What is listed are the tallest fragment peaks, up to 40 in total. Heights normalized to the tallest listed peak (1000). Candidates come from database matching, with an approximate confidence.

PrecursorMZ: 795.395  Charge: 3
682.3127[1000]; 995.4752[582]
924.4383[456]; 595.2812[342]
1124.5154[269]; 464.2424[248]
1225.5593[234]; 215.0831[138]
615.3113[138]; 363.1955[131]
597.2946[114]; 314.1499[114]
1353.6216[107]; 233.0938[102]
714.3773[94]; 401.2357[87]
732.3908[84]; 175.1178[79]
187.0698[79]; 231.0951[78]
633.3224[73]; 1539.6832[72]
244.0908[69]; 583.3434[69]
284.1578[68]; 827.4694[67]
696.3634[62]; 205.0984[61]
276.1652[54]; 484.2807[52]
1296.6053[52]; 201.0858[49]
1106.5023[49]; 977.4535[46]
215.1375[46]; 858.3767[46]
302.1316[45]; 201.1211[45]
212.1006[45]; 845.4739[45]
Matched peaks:
* 175.1178 = y1 +R
* 276.1652 = y2 +T
* 363.1955 = y3 +S
* 464.2424 = y4 +T
* 595.2812 = y5 +M
* 682.3127 = y6 +S
* 924.4383 = y8 +EI
* 995.4752 = y9 +A
* 1124.5154 = y10 +E
* 1225.5593 = y11 +T
* 1296.6053 = y12 +A
* 1353.6216 = y13 +G
* 1539.6832 = y15 +GE
* 233.0938 = b2 +MT
* 633.3224 = b6
* 732.3908 = b7 +V
* 845.4739 = b8 +L
* 1106.5023 = y10-H2O
* 215.0831 = b2-H2O
* 314.1499 = b3-H2O
* 615.3113 = b6-H2O
* 714.3773 = b7-H2O
* 827.4694 = b8-H2O
* 205.0984 = a2
* 187.0698 = internal GE
* 201.0858 = internal EA
* 201.1211 = internal TV
* 215.1375 = internal TL
* 231.0951 = internal TE
* 244.0908 = internal GEG
* 302.1316 = internal ATE
* 401.2357 = internal VSTL
Best match: MTVSTLVLGEGATEAEISMTSTR
Assignment confidence: 99%
Elemental formula: C98H170N26O38S2
Calculated monoisotopic mass: 2383.1611 Da
Bond coverage: 16 of 22
Source protein: Protein AMBP (AMBP, P02760)
Location: 63-85

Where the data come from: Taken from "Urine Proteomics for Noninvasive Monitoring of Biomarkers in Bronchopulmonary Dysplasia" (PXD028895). The specimen is from Homo sapiens. Recorded for this sample: material: urine; time: within 72 hours of birth; extract: MStern Blotting tryptic digest. Digestion protease: trypsin. The fragmentation method was HCD, and the measurements were made on Q Exactive.